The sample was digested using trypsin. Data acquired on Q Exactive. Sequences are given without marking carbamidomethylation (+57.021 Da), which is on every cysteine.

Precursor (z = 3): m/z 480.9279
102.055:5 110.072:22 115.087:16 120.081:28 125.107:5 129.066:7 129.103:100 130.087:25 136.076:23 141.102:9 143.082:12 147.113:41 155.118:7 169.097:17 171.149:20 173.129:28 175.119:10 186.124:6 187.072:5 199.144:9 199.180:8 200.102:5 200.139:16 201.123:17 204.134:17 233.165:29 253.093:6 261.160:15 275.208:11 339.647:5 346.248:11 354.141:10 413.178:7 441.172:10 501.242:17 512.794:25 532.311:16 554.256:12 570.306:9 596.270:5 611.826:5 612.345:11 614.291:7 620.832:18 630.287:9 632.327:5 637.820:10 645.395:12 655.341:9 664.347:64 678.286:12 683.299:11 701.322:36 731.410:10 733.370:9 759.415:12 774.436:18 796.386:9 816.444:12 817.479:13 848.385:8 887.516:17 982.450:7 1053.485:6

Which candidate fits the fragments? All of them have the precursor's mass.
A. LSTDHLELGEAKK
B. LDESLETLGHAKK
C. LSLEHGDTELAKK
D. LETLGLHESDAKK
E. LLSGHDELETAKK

Answer A: LSTDHLELGEAKK. In terms of matched b and y ions, the counts are 14 for A, 4 for B, 7 for C, 4 for D and 4 for E.

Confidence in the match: secure
Marked peaks:
129.103 y1-H2O
664.347 y12++
147.113 y1
173.129 a2
512.794 y9++
130.087 y1-NH3
110.072 imm(H)
620.832 y11++
774.436 y7
887.516 y8
201.123 b2
532.311 y5
554.256 b5
645.395 y6
346.248 y3
275.208 y2
441.172 internal STDH
354.141 internal TDH
570.306 y10++
796.386 b7
655.341 y12-H2O++
102.055 imm(E)
611.826 y11-H2O++